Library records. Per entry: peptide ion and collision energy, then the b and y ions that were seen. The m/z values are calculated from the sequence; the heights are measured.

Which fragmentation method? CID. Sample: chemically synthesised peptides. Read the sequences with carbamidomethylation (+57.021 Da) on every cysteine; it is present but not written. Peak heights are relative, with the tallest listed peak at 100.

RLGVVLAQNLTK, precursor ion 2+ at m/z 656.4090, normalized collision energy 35
248.160 30 y2
270.192 3 b2
319.721 1 b6^2
327.214 3 b3
337.695 1 y6^2
355.240 10 b7^2
361.245 12 y3
394.237 1 y7^2
419.269 6 b8^2
426.282 16 b4
475.287 20 y4
476.290 37 b9^2
493.306 2 y9^2
521.816 1 y10^2
525.351 42 b5
532.832 40 b10^2
578.358 2 y11^2
583.356 33 b11^2
603.346 11 y5
638.435 100 b6
674.383 23 y6
709.472 61 b7
787.467 18 y7
837.531 71 b8
886.536 10 y8
951.573 87 b9
985.604 1 y9
1042.625 5 y10
1064.657 95 b10
1155.710 9 y11
1165.705 60 b11

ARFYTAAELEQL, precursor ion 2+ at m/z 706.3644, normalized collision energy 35
228.146 2 b2
260.160 18 y2
375.214 2 b3
389.203 11 y3
391.203 2 b7^2
455.725 9 b8^2
502.287 21 y4
512.267 24 b9^2
538.277 15 b4
576.788 76 b10^2
631.330 57 y5
639.325 20 b5
640.817 100 b11^2
710.362 6 b6
773.404 10 y7
781.399 48 b7
874.452 12 y8
910.442 78 b8
1023.526 79 b9
1037.515 2 y9
1152.568 74 b10
1184.583 4 y10
1280.627 3 b11

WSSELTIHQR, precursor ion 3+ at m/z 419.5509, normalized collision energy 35
152.092 1 y2^2
175.119 6 y1
220.622 6 y3^2
274.119 8 b2
277.164 5 y4^2
303.178 5 y2
327.688 24 y5^2
361.151 2 b3
384.230 23 y6^2
440.236 20 y3
448.751 11 y7^2
477.738 1 b8^2
490.193 1 b4
492.267 100 y8^2
535.783 71 y9^2
541.767 3 b9^2
553.320 4 y4
603.277 1 b5
654.368 3 y5
704.325 1 b6
767.452 1 y6
896.495 1 y7